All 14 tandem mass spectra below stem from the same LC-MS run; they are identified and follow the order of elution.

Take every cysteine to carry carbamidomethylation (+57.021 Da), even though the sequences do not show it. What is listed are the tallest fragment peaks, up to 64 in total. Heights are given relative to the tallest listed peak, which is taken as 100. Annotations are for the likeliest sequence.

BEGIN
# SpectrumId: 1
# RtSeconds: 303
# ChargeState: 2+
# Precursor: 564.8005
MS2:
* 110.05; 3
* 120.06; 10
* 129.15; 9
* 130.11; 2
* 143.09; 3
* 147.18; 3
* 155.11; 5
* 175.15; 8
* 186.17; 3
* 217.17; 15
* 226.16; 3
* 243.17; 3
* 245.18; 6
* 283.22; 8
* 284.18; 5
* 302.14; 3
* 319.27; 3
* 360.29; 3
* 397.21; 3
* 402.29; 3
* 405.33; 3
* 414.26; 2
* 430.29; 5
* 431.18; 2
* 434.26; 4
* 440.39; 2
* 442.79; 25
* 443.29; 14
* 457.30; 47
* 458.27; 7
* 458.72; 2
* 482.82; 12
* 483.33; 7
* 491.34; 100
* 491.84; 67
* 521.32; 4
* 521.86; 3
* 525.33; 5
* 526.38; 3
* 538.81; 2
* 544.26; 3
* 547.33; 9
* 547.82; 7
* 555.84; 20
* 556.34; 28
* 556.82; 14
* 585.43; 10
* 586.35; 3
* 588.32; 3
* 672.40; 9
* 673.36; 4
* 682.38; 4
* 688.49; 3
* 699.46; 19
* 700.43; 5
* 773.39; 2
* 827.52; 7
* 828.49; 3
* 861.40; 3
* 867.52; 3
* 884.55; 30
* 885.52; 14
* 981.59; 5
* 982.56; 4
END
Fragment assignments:
  175.15 y1 +R
  360.29 y3 +GQ
  457.30 y4 +P
  585.43 y5 +K
  699.46 y6 +N
  827.52 y7 +Q
  884.55 y8 +G
  442.79 y8^2+
  981.59 y9 +P
  491.34 y9^2+
  245.18 b2 +FP
  302.14 b3 +G
  430.29 b4 +Q
  544.26 b5 +N
  672.40 b6 +K
  682.38 y6-NH3
  867.52 y8-NH3
  217.17 a2
  402.29 a4
  555.84 precursor-H2O^2+
  458.27 y4 isotope
  586.35 y5 isotope
  673.36 b6 isotope
  700.43 y6 isotope
  828.49 y7 isotope
  885.52 y8 isotope
  982.56 y9 isotope
Peptide call: FPGQNKPGQR
Confidence: near certain, 99%
Modified residues: none | Backbone bonds with an ion: 8 of 9 | Measured neutral mass: 1127.586 Da

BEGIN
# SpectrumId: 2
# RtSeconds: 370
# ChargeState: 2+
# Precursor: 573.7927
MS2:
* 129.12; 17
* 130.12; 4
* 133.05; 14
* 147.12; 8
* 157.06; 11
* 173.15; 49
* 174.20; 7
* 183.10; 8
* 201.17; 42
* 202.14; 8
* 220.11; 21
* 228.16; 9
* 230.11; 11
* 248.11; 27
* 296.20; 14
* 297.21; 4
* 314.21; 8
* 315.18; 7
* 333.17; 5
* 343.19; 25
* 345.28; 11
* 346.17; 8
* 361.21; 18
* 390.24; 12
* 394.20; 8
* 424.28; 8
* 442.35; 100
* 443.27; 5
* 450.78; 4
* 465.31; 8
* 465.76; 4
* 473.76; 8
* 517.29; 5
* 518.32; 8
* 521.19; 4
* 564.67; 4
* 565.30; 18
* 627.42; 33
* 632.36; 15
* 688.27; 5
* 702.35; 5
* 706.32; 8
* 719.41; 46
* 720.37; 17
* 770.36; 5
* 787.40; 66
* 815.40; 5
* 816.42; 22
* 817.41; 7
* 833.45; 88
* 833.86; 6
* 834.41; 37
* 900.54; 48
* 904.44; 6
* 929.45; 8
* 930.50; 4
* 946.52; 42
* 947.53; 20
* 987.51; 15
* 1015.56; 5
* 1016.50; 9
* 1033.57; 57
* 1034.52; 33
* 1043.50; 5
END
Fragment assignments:
  147.12 y1 +K
  390.24 y3 +NE
  518.32 y4 +Q
  632.36 y5 +N
  719.41 y6 +S
  833.45 y7 +N
  946.52 y8 +I
  473.76 y8^2+
  1033.57 y9 +S
  517.29 y9^2+
  201.17 b2 +IS
  314.21 b3 +I
  129.12 y1-H2O
  702.35 y6-NH3
  815.40 y7-H2O
  816.42 y7-NH3
  929.45 y8-NH3
  1015.56 y9-H2O
  1016.50 y9-NH3
  183.10 b2-H2O
  296.20 b3-H2O
  173.15 a2
  720.37 y6 isotope
  817.41 y7-NH3 isotope
  930.50 y8-NH3 isotope
  947.53 y8 isotope
  1034.52 y9 isotope
Peptide call: ISINSNQNEK
Confidence: near certain, 99%
Modified residues: none | Backbone bonds with an ion: 8 of 9 | Measured neutral mass: 1145.571 Da

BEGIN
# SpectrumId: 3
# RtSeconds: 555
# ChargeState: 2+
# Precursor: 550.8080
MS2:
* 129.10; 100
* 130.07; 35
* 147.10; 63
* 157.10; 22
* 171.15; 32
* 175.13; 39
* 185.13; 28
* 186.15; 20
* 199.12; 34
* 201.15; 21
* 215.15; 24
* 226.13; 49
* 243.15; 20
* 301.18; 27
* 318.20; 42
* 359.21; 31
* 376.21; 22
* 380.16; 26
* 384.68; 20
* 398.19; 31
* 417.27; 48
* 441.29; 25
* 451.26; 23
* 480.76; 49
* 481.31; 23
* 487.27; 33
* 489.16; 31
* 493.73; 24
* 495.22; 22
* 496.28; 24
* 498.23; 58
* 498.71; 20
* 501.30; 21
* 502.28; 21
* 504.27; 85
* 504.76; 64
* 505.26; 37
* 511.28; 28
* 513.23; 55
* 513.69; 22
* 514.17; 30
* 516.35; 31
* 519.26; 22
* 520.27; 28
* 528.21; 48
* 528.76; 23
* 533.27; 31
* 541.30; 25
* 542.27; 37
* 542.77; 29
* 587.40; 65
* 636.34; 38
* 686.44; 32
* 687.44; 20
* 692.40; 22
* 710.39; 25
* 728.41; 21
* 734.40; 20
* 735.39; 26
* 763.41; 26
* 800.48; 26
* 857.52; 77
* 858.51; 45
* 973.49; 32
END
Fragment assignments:
  147.10 y1 +K
  318.20 y3 +GN
  417.27 y4 +V
  516.35 y5 +V
  587.40 y6 +A
  686.44 y7 +V
  800.48 y8 +N
  857.52 y9 +G
  301.18 b4
  129.10 y1-H2O
  243.15 y2-H2O
  226.13 b3-H2O
  398.19 b5-NH3
  496.28 b6-H2O
  858.51 y9 isotope
Peptide call: GSVGNVAVVGNK
Confidence: near certain, 99%
Modified residues: none | Backbone bonds with an ion: 8 of 11 | Measured neutral mass: 1099.601 Da

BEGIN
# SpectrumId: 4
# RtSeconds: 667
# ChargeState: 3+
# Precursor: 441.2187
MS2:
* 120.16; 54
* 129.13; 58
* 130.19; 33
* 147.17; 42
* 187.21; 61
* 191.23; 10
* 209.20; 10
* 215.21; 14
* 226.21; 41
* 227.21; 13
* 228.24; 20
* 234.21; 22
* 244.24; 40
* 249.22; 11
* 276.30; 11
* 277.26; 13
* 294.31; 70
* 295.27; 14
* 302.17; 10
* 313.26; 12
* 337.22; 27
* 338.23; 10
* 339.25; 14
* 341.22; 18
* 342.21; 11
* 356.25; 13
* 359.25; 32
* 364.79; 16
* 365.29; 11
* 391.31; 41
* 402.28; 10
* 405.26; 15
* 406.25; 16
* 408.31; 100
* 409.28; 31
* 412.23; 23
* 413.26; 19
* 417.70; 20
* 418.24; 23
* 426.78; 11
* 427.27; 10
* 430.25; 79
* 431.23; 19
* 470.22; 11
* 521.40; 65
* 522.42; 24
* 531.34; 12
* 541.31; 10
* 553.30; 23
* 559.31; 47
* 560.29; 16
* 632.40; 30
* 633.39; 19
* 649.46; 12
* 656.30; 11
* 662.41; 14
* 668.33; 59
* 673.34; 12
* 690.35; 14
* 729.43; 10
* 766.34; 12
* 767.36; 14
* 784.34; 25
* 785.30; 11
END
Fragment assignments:
  147.17 y1 +K
  294.31 y2 +F
  408.31 y3 +N
  521.40 y4 +L
  649.46 y5 +Q
  244.24 b2 +KD
  359.25 b3 +D
  430.25 b4 +A
  559.31 b5 +E
  673.34 b6 +N
  337.22 b6^2+
  129.13 y1-H2O
  276.30 y2-H2O
  277.26 y2-NH3
  391.31 y3-NH3
  226.21 b2-H2O
  341.22 b3-H2O
  412.23 b4-H2O
  541.31 b5-H2O
  402.28 a4
  120.16 F immonium
  409.28 y3 isotope
  431.23 b4 isotope
  522.42 y4 isotope
  560.29 b5 isotope
Peptide call: KDDAENQLNFK
Confidence: near certain, 99%
Modified residues: none | Backbone bonds with an ion: 9 of 10 | Measured neutral mass: 1320.634 Da

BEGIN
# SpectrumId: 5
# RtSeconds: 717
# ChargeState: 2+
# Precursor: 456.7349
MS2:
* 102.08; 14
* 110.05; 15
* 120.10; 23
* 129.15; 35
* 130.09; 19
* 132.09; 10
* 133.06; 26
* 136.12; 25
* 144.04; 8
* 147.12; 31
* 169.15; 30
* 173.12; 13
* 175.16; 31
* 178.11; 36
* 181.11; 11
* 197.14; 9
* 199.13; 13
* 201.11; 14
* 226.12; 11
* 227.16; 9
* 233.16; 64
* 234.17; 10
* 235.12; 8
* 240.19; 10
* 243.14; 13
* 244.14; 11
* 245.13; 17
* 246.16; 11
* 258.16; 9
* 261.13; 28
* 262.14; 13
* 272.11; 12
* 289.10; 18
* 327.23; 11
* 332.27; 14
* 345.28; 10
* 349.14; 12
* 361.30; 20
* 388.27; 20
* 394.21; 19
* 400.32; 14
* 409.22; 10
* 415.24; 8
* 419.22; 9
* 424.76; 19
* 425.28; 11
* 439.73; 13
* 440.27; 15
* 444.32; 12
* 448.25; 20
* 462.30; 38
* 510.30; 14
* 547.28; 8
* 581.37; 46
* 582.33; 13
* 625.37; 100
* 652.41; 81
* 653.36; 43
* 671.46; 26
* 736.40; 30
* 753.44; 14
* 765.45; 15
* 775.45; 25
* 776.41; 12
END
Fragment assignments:
  175.16 y1 +R
  409.22 y3 +FS
  510.30 y4 +T
  581.37 y5 +A
  652.41 y6 +A
  765.45 y7 +L
  261.13 b2 +M(+15.99)L
  332.27 b3 +A
  245.13 y2-NH3
  243.14 b2-H2O
  233.16 a2
  582.33 y5 isotope
  653.36 y6 isotope
Peptide call: M(+15.99)LAATFSR
Confidence: near certain, 99%
Modified residues: oxidation on M1 | Backbone bonds with an ion: 6 of 7 | Measured neutral mass: 911.455 Da

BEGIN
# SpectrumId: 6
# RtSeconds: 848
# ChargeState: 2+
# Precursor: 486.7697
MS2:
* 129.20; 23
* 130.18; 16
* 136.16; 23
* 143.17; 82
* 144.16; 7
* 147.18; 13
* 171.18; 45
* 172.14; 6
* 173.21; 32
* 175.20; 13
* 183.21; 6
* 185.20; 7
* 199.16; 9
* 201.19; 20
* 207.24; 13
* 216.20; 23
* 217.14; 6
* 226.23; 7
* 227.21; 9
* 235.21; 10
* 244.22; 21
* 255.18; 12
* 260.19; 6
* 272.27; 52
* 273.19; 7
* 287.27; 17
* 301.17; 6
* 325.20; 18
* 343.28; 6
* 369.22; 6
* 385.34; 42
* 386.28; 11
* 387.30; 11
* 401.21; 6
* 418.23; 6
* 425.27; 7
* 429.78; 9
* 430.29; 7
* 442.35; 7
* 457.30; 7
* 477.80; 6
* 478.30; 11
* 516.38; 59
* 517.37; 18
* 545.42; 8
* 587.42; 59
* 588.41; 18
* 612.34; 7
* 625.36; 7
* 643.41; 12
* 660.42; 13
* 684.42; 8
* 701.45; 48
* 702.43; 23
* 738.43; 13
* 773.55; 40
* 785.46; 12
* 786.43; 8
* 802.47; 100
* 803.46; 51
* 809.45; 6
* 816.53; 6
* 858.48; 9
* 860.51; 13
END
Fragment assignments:
  175.20 y1 +R
  385.34 y3 +IP
  516.38 y4 +M
  587.42 y5 +A
  701.45 y6 +N
  802.47 y7 +T
  171.18 b2 +AV
  457.30 b5 +TNA
  785.46 y7-NH3
  442.35 y8-H2O^2+
  369.22 b4-NH3
  143.17 a2
  244.22 a3
  255.18 y2-NH3 or b3-NH3
  272.27 y2 or b3
  477.80 precursor-H2O^2+
  517.37 y4 isotope
  702.43 y6 isotope
  803.46 y7 isotope
Peptide call: AVTNAMIPR
Confidence: near certain, 99%
Modified residues: none | Backbone bonds with an ion: 6 of 8 | Measured neutral mass: 971.525 Da

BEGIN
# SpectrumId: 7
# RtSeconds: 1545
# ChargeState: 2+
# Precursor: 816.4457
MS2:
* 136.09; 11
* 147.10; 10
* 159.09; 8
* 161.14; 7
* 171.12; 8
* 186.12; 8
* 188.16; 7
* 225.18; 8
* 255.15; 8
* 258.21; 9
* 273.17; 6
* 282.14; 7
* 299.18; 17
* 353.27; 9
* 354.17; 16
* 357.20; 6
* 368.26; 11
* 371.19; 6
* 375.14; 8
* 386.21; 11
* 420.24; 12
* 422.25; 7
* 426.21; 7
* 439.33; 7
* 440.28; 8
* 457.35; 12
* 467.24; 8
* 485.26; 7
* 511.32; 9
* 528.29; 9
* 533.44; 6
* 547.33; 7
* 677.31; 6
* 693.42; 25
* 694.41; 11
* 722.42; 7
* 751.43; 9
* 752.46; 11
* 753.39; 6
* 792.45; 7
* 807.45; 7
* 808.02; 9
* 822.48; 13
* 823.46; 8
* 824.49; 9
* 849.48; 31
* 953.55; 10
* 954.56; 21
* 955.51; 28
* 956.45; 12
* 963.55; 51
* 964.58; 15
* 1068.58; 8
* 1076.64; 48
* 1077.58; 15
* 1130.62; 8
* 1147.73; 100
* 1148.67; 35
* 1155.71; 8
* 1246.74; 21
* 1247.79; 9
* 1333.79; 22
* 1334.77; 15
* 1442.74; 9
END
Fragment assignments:
  147.10 y1 +K
  420.24 y4 +TAT
  533.44 y5 +L
  693.42 y6 +C
  792.45 y7 +V
  849.48 y8 +G
  963.55 y9 +N
  1076.64 y10 +L
  1147.73 y11 +A
  1246.74 y12 +V
  1333.79 y13 +S
  171.12 b2 +IG
  299.18 b3 +Q
  386.21 b4 +S
  485.26 b5 +V
  1130.62 y11-NH3
  722.42 y14-H2O^2+
  282.14 b3-NH3
  368.26 b4-H2O
  467.24 b5-H2O
  822.48 b9-H2O
  457.35 a5
  528.29 a6
  807.45 precursor-H2O^2+
  694.41 y6 isotope
  964.58 y9 isotope
  1077.58 y10 isotope
  1148.67 y11 isotope
  1247.79 y12 isotope
  1334.77 y13 isotope
Peptide call: IGQSVALNGVCLTATK
Confidence: near certain, 99%
Modified residues: only the fixed ones | Backbone bonds with an ion: 12 of 15 | Measured neutral mass: 1630.877 Da

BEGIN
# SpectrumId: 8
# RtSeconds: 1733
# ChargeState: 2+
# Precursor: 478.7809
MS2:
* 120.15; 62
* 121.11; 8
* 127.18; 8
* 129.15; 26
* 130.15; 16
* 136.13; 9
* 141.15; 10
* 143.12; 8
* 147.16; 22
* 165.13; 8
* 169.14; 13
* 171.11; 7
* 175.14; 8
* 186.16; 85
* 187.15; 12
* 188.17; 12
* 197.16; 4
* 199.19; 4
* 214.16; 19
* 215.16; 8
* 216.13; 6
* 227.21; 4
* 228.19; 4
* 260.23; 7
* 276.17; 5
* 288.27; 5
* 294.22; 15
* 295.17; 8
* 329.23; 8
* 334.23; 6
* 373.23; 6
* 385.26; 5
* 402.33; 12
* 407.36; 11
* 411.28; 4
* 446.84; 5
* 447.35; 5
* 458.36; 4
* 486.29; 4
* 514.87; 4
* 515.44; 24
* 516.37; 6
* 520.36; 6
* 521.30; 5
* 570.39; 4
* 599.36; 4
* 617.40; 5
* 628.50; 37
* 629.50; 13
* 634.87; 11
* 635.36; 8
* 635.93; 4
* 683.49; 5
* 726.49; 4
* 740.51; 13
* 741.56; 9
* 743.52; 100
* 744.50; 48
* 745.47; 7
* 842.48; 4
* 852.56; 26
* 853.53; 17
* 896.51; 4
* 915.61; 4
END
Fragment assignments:
  175.14 y1 +R
  288.27 y2 +I
  402.33 y3 +N
  515.44 y4 +L
  628.50 y5 +L
  743.52 y6 +D
  842.48 y7 +V
  214.16 b2 +NV
  329.23 b3 +D
  385.26 y3-NH3
  726.49 y6-NH3
  197.16 b2-NH3
  186.16 a2
  516.37 y4 isotope
  629.50 y5 isotope
  744.50 y6 isotope
Peptide call: NVDLLNIR
Confidence: near certain, 99%
Modified residues: none | Backbone bonds with an ion: 7 of 7 | Measured neutral mass: 955.547 Da

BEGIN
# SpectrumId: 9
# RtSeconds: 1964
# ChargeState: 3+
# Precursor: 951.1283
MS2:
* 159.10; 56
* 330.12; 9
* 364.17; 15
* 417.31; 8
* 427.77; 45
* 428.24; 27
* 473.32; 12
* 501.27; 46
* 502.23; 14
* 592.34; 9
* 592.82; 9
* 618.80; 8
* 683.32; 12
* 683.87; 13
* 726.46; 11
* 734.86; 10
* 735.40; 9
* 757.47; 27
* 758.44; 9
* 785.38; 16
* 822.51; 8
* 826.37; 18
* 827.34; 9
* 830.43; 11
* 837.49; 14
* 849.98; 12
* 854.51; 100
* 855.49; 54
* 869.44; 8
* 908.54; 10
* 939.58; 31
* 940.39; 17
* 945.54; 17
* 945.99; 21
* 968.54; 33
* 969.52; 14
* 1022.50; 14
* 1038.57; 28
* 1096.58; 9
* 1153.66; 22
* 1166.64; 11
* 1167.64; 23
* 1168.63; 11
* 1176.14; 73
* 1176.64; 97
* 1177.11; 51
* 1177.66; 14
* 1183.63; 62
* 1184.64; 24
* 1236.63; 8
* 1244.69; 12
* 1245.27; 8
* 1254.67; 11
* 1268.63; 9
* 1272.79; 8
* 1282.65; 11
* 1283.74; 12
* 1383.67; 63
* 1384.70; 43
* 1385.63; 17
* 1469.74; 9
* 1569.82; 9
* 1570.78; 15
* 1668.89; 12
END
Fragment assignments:
  417.31 y3 +NRK
  757.47 y6 +PNE
  854.51 y7 +P
  427.77 y7^2+
  968.54 y8 +N
  1096.58 y9 +Q
  1183.63 y10 +S
  592.34 y10^2+
  1282.65 y11 +V
  734.86 y12^2+ +W
  849.98 y14^2+ +TE
  1176.14 y20^2+
  1244.69 y21^2+ +H
  830.43 y21^3+
  908.54 y23^3+ +YA
  364.17 b3 +(+42.01)-SYA
  501.27 b4 +H
  826.37 b7 +PEV
  939.58 b8 +L
  1038.57 b9 +V
  1254.67 b11 +DT
  1383.67 b12 +E
  1569.82 b13 +W
  785.38 b13^2+
  1668.89 b14 +V
  837.49 y7-NH3
  1166.64 y10-NH3
  1236.63 b11-H2O
  683.32 b12-H2O^2+
  869.44 b15-H2O^2+
  1153.66 b10 or b20^2+
  945.54 precursor-H2O^3+
  159.10 W immonium
  502.23 b4 isotope
  758.44 y6 isotope
  827.34 b7 isotope
  855.49 y7 isotope
  940.39 b8 isotope
  969.52 y8 isotope
  1184.64 y10 isotope
  1384.70 b12 isotope
Peptide call: (+42.01)-SYAHPEVLVDTEWVSQNPPNENRK
Confidence: near certain, 99%
Modified residues: acetylation on the N-terminus | Backbone bonds with an ion: 16 of 23 | Measured neutral mass: 2850.363 Da

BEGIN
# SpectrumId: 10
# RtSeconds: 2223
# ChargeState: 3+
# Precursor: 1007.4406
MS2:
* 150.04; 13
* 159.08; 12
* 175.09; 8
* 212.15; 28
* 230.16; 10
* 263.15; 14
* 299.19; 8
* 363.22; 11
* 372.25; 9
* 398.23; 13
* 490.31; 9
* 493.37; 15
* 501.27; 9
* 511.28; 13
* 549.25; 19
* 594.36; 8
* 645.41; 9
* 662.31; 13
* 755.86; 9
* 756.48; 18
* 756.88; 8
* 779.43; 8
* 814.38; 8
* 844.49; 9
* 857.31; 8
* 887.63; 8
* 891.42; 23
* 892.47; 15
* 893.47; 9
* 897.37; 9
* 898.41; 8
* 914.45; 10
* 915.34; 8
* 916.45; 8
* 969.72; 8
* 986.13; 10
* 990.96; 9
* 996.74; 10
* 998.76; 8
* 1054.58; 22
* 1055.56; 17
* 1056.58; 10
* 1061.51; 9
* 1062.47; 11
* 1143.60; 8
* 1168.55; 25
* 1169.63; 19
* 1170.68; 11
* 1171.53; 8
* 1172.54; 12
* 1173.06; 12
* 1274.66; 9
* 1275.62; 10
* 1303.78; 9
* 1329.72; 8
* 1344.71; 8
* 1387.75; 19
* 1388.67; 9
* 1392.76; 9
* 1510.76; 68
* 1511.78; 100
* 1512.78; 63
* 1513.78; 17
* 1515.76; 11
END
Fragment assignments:
  372.25 y3 +PQK
  501.27 y4 +E
  645.41 y6 +SG
  897.37 y8 +HD
  1329.72 y12
  814.38 y15^2+ +IGQ
  1062.47 b18^2+
  159.08 W immonium
Peptide call: WFDDNYSQYSSIGQAVDFHDSGEPQK
Confidence: very likely, 90%
Modified residues: none | Backbone bonds with an ion: 6 of 25 | Measured neutral mass: 3019.300 Da

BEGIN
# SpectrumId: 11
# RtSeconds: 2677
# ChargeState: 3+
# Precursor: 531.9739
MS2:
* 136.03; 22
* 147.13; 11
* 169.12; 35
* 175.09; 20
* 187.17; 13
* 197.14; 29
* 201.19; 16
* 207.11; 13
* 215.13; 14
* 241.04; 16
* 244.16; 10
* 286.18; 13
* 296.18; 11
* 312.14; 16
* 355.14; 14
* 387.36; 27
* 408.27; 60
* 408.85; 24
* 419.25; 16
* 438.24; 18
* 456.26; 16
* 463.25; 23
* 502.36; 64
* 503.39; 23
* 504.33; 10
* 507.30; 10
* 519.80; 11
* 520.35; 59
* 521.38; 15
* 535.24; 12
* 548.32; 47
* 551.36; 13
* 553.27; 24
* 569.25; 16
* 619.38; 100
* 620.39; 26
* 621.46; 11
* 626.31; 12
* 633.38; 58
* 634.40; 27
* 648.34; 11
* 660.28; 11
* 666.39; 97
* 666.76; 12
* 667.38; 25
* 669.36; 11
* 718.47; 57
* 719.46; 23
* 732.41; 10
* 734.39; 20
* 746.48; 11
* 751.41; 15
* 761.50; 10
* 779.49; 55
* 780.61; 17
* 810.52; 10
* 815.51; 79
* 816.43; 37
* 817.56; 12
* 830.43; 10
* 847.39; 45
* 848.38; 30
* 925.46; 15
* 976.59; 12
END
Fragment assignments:
  175.09 y1 +R
  419.25 y3 +LM
  520.35 y4 +T
  619.38 y5 +V
  718.47 y6 +V
  815.51 y7 +P
  408.27 y7^2+
  355.14 b4
  551.36 b6 +PV
  666.39 b7 +D
  779.49 b8 +I
  502.36 y4-H2O
  648.34 b7-H2O
  761.50 b8-H2O
  503.39 y4-H2O isotope
  521.38 y4 isotope
  719.46 y6 isotope
  780.61 b8 isotope
  816.43 y7 isotope
Peptide call: IPGSPVDIPVVTLMR
Confidence: near certain, 99%
Modified residues: none | Backbone bonds with an ion: 9 of 14 | Measured neutral mass: 1592.900 Da

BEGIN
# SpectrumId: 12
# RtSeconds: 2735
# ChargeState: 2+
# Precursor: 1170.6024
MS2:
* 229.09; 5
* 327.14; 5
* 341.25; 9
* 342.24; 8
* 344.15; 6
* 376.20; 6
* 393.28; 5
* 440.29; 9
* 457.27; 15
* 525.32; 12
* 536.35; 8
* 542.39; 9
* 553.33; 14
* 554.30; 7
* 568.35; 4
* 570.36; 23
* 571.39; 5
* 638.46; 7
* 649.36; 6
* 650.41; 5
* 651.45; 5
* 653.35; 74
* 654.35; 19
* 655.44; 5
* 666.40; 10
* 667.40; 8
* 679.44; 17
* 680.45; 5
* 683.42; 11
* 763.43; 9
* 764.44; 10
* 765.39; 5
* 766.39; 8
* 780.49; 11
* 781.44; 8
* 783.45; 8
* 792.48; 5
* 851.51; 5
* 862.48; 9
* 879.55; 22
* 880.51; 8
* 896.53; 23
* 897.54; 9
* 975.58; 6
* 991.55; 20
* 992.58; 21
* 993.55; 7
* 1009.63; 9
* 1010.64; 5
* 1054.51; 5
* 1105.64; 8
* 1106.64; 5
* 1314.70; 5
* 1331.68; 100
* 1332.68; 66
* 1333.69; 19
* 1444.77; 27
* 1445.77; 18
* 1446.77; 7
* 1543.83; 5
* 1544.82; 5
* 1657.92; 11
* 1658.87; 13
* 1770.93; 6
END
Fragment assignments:
  393.28 y3 +DMK
  653.35 y5 +PY
  781.44 y6 +Q
  991.55 y8 +PL
  1105.64 y9 +N
  1331.68 y11 +PE
  1444.77 y12 +I
  1543.83 y13 +V
  1657.92 y14 +N
  1770.93 y15 +I
  229.09 b2 +LD
  457.27 b4 +NN
  570.36 b5 +L
  683.42 b6 +I
  896.53 b8 +NV
  1009.63 b9 +I
  1106.64 b10 +P
  1446.77 b13 +ENP
  376.20 y3-NH3
  764.44 y6-NH3
  1314.70 y11-NH3
  440.29 b4-NH3
  553.33 b5-NH3
  666.40 b6-NH3
  780.49 b7-NH3
  879.55 b8-NH3
  992.58 b9-NH3
  542.39 a5
  763.43 y6-H2O or y13-H2O^2+
  571.39 b5 isotope
  654.35 y5 isotope
  765.39 y6-NH3 isotope
  880.51 b8-NH3 isotope
  897.54 b8 isotope
  993.55 b9-NH3 isotope
  1010.64 b9 isotope
  1332.68 y11 isotope
  1445.77 y12 isotope
  1544.82 y13 isotope
  1658.87 y14 isotope
Peptide call: LDNNLINVIPENPLQPYDMK
Confidence: near certain, 99%
Modified residues: none | Backbone bonds with an ion: 14 of 19 | Measured neutral mass: 2339.190 Da

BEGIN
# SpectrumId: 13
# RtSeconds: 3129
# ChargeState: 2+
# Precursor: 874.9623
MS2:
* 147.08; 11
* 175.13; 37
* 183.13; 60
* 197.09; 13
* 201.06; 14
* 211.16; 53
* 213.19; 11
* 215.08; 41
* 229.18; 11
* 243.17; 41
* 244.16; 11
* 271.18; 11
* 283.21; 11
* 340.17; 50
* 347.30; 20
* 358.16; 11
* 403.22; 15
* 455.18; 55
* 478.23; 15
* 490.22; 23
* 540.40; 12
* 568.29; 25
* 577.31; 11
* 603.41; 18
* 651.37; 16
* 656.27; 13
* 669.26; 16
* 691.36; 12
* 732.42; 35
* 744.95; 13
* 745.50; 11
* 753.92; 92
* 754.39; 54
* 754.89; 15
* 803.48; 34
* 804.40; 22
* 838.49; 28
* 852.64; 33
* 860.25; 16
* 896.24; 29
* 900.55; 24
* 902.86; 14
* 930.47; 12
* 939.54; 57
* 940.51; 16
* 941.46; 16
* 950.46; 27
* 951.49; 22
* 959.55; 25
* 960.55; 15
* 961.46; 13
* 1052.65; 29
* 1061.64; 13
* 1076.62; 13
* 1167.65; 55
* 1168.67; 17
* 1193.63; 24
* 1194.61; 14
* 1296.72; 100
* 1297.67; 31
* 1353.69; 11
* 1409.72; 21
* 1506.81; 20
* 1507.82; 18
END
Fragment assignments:
  147.08 y1 +K
  347.30 y3 +LS
  478.23 y4 +M
  577.31 y5 +V
  691.36 y6 +N
  838.49 y7 +F
  939.54 y8 +T
  1052.65 y9 +L
  1167.65 y10 +D
  1296.72 y11 +E
  1409.72 y12 +L
  1506.81 y13 +P
  753.92 y13^2+
  243.17 b2 +EI
  340.17 b3 +P
  744.95 y13-H2O^2+
  215.08 a2
  940.51 y8 isotope
  1168.67 y10 isotope
  1297.67 y11 isotope
  1507.82 y13 isotope
Peptide call: EIPLEDLTFNVMLSK
Confidence: near certain, 99%
Modified residues: none | Backbone bonds with an ion: 12 of 14 | Measured neutral mass: 1747.910 Da

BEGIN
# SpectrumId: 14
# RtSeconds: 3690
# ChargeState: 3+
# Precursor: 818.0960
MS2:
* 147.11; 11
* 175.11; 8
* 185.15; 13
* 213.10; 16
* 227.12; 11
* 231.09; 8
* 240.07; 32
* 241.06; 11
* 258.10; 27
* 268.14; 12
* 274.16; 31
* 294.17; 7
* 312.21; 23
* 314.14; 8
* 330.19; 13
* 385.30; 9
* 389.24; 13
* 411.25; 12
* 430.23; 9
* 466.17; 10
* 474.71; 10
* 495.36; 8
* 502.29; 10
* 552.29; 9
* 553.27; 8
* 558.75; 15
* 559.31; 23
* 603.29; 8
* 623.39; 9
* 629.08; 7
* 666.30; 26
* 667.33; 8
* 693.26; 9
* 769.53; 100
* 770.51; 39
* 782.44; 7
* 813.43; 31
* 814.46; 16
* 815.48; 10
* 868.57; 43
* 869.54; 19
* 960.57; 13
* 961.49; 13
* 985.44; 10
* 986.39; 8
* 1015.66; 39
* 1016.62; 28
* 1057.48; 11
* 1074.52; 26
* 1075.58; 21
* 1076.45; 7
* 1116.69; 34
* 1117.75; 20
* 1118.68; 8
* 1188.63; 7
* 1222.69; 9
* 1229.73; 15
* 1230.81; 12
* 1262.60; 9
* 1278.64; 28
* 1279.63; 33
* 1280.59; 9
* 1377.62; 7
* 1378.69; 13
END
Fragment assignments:
  147.11 y1 +K
  389.24 y3 +LE
  502.29 y4 +L
  559.31 y5 +G
  769.53 y7 +PI
  385.30 y7^2+
  868.57 y8 +V
  1015.66 y9 +F
  1116.69 y10 +T
  558.75 y10^2+
  1229.73 y11 +L
  985.44 y18^2+
  258.10 b2 +EQ
  240.07 b2-H2O
  466.17 b4-H2O
  603.29 b11-H2O^2+
  770.51 y7 isotope
  869.54 y8 isotope
  1016.62 y9 isotope
  1117.75 y10 isotope
  1230.81 y11 isotope
Peptide call: EQPESMFTTTALTFVPIGLLEK
Confidence: near certain, 99%
Modified residues: none | Backbone bonds with an ion: 11 of 21 | Measured neutral mass: 2451.266 Da

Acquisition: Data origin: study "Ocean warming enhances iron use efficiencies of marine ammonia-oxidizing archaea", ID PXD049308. The sample is from Nitrosopumilus maritimus SCM1. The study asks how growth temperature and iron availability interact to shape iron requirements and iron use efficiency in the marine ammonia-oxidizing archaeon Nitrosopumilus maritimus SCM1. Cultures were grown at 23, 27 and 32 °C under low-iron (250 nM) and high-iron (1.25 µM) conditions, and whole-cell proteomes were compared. Sample conditions: strain: SCM1; material: whole cells; medium: trace metal clean medium with 1 mM ammonia. Protease: trypsin. Instrument: Orbitrap Fusion. Low-resolution MS/MS; allow 0.5 m/z on fragment masses.